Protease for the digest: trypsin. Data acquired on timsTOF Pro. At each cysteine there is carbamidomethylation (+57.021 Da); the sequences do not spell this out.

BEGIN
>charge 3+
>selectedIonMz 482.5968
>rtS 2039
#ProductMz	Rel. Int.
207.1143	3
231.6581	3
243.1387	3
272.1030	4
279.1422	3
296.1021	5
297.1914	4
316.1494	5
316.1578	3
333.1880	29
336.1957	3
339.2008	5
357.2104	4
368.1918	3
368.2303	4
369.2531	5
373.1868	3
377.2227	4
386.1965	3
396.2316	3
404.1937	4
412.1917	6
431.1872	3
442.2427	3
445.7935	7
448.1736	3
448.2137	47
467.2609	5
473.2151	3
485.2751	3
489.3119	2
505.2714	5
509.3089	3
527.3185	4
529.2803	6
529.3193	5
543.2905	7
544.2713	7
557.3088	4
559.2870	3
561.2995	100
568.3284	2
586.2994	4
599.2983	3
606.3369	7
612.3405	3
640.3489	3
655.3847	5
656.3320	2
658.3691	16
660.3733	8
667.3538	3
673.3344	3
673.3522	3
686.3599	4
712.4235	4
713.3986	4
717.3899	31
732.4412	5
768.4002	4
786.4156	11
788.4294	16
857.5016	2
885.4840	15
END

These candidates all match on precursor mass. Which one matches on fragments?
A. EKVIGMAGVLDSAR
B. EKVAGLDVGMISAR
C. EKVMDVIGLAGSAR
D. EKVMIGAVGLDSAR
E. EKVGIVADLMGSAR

Answer: A

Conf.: confident
Annotation:
561.30: y5
448.21: y4
717.39: y7
333.19: y3
658.37: b6
788.43: y8
885.48: b9
786.42: b8
660.37: y6
544.27: y5-NH3
543.29: y5-H2O
339.20: b3-H2O
316.15: internal-LDS
586.30: y12-NH3^2
357.21: b3
557.31: b11^2
768.40: b8-H2O
527.32: b5
386.20: y8-NH3^2
509.31: b5-H2O
316.16: y3-NH3
431.19: y4-NH3
640.35: b6-H2O